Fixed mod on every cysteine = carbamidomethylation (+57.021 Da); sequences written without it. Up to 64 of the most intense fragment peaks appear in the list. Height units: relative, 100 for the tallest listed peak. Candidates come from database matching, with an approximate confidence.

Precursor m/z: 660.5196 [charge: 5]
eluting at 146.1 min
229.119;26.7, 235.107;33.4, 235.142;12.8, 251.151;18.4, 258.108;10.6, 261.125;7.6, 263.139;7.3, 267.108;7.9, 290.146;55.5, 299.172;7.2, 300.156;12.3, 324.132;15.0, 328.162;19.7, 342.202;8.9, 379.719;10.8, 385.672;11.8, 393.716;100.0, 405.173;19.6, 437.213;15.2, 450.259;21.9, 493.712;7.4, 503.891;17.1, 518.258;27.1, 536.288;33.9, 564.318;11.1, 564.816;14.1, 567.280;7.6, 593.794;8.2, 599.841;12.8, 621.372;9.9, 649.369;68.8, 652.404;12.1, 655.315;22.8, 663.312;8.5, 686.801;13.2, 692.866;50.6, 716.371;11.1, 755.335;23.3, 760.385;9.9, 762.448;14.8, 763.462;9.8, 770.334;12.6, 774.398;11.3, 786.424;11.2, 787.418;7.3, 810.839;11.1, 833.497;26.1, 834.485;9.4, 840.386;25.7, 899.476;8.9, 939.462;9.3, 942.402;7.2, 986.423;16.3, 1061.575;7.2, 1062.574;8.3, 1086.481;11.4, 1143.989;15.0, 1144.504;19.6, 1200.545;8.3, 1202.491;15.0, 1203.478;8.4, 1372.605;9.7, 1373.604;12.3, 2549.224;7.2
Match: HADIVLHLIDAADYIEHGISETDDHIDDR
Confidence in the match: confident
Other contenders: none in contention
Modifications: none | Molecular formula: C142H216N40O51 | Intensity explained: 72% | Backbone bonds with an ion: 20 of 28 | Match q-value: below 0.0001 | Taxon: Cupriavidus metallidurans | Order not fixed by the main ion series: H1-D3, A12-D13, I15-E16, G18-I19, S20-E21, T22-D23, D28-R29
Identified fragments:
229.119;26.7 internal-DI, 235.107;33.4 ?, 235.142;12.8 ?, 251.151;18.4 internal-LH, 258.108;10.6 internal-DAA, 261.125;7.6 ?, 263.139;7.3 ?, 267.108;7.9 internal-EH, 290.146;55.5 y2, 299.172;7.2 ?, 300.156;12.3 internal-ADI, 324.132;15.0 b3, 328.162;19.7 y5^2+, 342.202;8.9 internal-LID, 379.719;10.8 ?, 385.672;11.8 y6^2+, 393.716;100.0 b7^2+, 405.173;19.6 y3, 437.213;15.2 b4, 450.259;21.9 b8^2+, 493.712;7.4 y8^2+, 503.891;17.1 y13^3+, 518.258;27.1 y4, 536.288;33.9 b5, 564.318;11.1 b10^2+, 564.816;14.1 b10^2+ iso1, 567.280;7.6 ?, 593.794;8.2 ?, 599.841;12.8 b11^2+, 621.372;9.9 a6, 649.369;68.8 b6, 652.404;12.1 ?, 655.315;22.8 y5, 663.312;8.5 ?, 686.801;13.2 y12^2+, 692.866;50.6 b13^2+, 716.371;11.1 ?, 755.335;23.3 y13^2+, 760.385;9.9 ?, 762.448;14.8 ?, 763.462;9.8 ?, 770.334;12.6 y6, 774.398;11.3 b14^2+, 786.424;11.2 b7, 787.418;7.3 ?, 810.839;11.1 y14-18^2+, 833.497;26.1 ?, 834.485;9.4 ?, 840.386;25.7 ?, 899.476;8.9 ?, 939.462;9.3 ?, 942.402;7.2 ?, 986.423;16.3 y8, 1061.575;7.2 ?, 1062.574;8.3 ?, 1086.481;11.4 y19^2+, 1143.989;15.0 y20^2+, 1144.504;19.6 ?, 1200.545;8.3 y21^2+, 1202.491;15.0 y10, 1203.478;8.4 ?, 1372.605;9.7 y12, 1373.604;12.3 y12 iso1, 2549.224;7.2 ?

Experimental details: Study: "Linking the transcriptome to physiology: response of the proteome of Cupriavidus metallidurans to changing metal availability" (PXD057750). Sample origin: Cupriavidus metallidurans CH34. Sample details: medium: Tris-buffered mineral salt medium with sodium gluconate. Protease for the digest: trypsin. Which instrument and fragmentation? Orbitrap Exploris 480 and HCD.